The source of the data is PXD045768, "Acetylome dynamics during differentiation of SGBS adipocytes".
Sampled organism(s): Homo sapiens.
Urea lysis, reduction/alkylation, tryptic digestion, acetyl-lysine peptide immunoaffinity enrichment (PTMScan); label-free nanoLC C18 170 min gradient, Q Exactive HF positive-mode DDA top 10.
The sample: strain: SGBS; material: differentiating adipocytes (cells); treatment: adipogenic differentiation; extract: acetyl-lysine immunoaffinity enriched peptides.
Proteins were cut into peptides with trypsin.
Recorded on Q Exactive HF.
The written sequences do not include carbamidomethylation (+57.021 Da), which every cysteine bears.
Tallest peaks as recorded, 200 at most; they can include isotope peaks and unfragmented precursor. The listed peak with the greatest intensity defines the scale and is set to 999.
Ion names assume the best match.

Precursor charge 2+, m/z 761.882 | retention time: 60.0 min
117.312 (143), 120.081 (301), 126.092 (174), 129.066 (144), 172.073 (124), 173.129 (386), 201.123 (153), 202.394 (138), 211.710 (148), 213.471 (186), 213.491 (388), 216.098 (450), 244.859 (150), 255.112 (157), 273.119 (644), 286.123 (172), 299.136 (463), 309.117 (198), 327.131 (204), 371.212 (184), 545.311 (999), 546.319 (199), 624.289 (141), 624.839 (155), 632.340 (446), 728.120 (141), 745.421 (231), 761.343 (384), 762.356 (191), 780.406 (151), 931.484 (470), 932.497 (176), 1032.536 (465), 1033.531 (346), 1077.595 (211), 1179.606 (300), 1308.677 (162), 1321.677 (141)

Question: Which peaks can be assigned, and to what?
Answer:
  120.081 immonium F
  129.066 int. GA
  173.129 int. IS-CO
  201.123 int. IS
  216.098 b_2
  255.112 b_3-H2O
  273.119 b_3
  286.123 int. PGM
  327.131 b_4-NH3
  545.311 y_5
  546.319 y_5 iso1
  632.340 y_6
  745.421 y_7
  931.484 y_9
  1032.536 y_10
  1033.531 y_10 iso1
  1179.606 y_11

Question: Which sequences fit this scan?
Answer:
* TNGAFTGEISPGMIK (0.99)

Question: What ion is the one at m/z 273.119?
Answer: m/z 273.119, ion b_3, the first 3 residues (TNG), charge 1+.

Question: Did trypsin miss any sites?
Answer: No missed sites.

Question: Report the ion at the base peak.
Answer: The ion observed at m/z 545.311 is y_5. It represents the last 5 residues (PGMIK), charge 1+.

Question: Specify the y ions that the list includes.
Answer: y5, y6, y7, y9, y10 and y11.